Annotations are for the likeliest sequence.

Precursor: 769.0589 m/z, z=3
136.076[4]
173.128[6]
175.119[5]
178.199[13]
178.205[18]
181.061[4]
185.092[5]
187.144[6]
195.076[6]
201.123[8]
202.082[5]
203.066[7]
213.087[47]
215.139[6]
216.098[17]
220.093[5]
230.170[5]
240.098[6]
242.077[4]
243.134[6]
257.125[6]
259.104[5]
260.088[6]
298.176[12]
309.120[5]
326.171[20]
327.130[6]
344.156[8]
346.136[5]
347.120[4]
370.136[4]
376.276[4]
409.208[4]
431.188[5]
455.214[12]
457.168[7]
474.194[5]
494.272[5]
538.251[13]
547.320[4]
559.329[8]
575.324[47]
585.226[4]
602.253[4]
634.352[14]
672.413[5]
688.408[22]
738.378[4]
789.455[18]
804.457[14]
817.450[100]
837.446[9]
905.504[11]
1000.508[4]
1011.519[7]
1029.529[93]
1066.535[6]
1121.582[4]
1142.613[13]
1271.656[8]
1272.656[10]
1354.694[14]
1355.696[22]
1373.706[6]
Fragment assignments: -
First choice: no peptide assigned
Measured neutral mass: 2304.155 Da

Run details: Sample organism: Mus musculus. Sample details: run type: fraction series; material: liver; genotype: Hlcs floxed; time: 24 h fasted; tmt mix: eGFP-injected control and iCre-injected Hlcs liver knockout; fraction: 21. Cleavage enzyme: trypsin. Spectra were recorded on Orbitrap Fusion Lumos using HCD fragmentation.